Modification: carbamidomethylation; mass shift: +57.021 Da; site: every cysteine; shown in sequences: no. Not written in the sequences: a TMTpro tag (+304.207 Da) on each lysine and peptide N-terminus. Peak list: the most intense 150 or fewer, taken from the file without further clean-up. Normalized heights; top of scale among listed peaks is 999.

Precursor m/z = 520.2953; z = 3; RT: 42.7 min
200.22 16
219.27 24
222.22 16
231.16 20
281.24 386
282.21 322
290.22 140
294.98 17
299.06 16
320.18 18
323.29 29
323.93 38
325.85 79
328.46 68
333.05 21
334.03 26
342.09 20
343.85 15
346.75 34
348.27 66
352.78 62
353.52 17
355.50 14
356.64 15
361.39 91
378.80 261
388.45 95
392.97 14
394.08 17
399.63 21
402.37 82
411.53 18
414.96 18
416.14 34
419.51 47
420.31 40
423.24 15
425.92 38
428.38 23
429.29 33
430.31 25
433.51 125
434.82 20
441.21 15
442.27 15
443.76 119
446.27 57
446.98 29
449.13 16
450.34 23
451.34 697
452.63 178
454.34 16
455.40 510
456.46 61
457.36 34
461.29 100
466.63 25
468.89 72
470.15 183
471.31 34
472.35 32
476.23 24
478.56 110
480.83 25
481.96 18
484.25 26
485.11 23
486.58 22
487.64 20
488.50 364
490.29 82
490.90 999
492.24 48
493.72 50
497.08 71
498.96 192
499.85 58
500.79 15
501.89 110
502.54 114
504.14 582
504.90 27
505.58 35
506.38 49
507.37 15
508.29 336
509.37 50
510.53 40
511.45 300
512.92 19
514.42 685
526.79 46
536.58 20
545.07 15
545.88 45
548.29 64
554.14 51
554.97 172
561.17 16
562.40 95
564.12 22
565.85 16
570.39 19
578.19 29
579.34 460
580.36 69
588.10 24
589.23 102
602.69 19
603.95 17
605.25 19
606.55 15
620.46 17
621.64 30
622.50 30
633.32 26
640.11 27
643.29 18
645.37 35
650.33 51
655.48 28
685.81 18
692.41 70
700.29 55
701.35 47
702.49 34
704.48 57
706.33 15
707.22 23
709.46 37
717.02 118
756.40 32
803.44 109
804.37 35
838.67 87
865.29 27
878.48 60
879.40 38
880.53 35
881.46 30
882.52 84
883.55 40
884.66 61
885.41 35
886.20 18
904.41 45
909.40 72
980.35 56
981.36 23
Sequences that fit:
- EQFEAAQK: confident, 99%
Mods: only the fixed ones
Formula: C57[13C]14H113N13[15N]4O21
Monoisotopic mass: 1557.8648 Da
Precursor mass error: -0.5 ppm
Intensity explained: 34%
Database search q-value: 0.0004
Species: Homo sapiens
Measured neutral mass: 1557.864 Da
Order not fixed by the main ion series: E1-F3
Annotated peaks:
m/z 451.34: y1
m/z 579.34: y2
m/z 290.22: y2++
m/z 650.33: y3
m/z 361.39: y4++
m/z 709.46: b3
m/z 838.67: b4
m/z 909.40: b5
m/z 455.40: b5++
m/z 490.90: b6++
m/z 554.97: b7++
m/z 562.40: b2 or y2-NH3
m/z 514.42: p-H2O+++
m/z 580.36: y2 M+1

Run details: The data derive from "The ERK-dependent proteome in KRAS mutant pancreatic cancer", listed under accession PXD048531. Sample from Homo sapiens. Experimental condition: material: cultured cells; health: pancreatic ductal adenocarcinoma (KRAS mutant); extract: total peptides (global proteome); multiplexed conditions: SCH772984 1 uM vs vehicle (DMSO), 1 h and 24 h; fraction: 16. Cleaved with trypsin. Acquired on Orbitrap Fusion Lumos with CID. The fragment scans are low resolution (about ±0.5 m/z).